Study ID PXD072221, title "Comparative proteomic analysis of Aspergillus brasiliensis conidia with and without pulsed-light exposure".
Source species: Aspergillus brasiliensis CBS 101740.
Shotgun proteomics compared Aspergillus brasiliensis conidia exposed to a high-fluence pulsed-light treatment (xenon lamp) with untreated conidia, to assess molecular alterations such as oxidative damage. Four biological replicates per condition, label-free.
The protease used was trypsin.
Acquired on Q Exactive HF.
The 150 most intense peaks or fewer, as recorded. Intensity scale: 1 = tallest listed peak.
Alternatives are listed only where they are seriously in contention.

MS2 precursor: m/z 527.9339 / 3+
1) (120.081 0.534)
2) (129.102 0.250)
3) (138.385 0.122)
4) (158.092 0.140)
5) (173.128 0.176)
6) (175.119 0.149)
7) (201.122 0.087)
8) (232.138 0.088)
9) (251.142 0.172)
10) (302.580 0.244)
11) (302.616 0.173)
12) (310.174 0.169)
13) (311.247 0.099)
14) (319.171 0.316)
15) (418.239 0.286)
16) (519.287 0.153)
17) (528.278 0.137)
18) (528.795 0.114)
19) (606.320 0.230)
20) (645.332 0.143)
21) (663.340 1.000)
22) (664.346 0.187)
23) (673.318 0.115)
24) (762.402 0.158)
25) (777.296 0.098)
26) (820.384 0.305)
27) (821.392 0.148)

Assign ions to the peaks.
  175.12 y1 +R
  232.14 y2 +G
  319.17 y3 +S
  418.24 y4 +V
  519.29 y5 +T
  606.32 y6 +S
  663.34 y7 +G
  762.40 y8 +V
  673.32 b6
  820.38 b7 +F
  158.09 y1-NH3
  251.14 y5-H2O++
  645.33 y7-H2O
  173.13 TV-CO internal
  201.12 TV internal
  120.08 imm. F
  664.35 y7 isotope
  821.39 b7 isotope

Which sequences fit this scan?
* VDNKDTFVGSTVSGR - 99%